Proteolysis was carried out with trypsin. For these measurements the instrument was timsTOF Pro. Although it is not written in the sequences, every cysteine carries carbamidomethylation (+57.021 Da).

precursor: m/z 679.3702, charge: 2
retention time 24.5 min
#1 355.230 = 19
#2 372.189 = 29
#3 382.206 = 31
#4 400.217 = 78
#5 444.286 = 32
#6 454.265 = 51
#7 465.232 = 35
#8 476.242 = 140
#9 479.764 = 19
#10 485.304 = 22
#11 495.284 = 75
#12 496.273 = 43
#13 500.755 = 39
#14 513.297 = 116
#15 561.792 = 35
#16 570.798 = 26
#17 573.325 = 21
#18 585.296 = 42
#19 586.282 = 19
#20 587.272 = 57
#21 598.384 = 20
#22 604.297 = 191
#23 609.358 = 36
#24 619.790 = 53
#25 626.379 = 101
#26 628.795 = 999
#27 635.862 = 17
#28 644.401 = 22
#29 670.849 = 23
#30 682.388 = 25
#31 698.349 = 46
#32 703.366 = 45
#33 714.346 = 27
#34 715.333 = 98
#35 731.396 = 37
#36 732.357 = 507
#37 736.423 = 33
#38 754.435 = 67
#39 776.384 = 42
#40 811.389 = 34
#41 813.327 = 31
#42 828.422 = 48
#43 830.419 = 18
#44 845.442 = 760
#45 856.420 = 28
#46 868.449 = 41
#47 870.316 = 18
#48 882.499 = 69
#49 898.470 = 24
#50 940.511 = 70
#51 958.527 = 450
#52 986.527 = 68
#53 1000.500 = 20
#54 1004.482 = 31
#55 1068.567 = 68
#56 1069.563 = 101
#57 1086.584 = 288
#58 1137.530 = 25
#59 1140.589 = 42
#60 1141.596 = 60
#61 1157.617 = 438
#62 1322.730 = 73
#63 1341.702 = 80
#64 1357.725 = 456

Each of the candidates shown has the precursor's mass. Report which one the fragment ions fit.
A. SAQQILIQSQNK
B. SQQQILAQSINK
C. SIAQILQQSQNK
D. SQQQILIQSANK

Answer: C, SIAQILQQSQNK.

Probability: 99%
Ions assigned:
y7: 845.442
y6: 732.357
precursor: 1357.725
y8: 958.527
y10: 1157.617
y9: 1086.584
y5: 604.297
y4: 476.242
b5: 513.297
y9-NH3: 1069.563
b6: 626.379
y6-NH3: 715.333
b4: 400.217
b5-H2O: 495.284
y8-H2O: 940.511
b8: 882.499
y9-H2O: 1068.567
b7: 754.435
y5-NH3: 587.272
y7-NH3: 828.422
b5-NH3: 496.273
y10-NH3: 1140.589
b6-NH3: 609.358
b7-H2O: 736.423
b4-H2O: 382.206
y3-NH3: 372.189
y6-H2O: 714.346
y10-NH3++: 570.798
precursor-NH3++: 670.849
a5: 485.304
a6: 598.384
int QIL: 355.230
y5-H2O: 586.282
y8++: 479.764
y11++: 635.862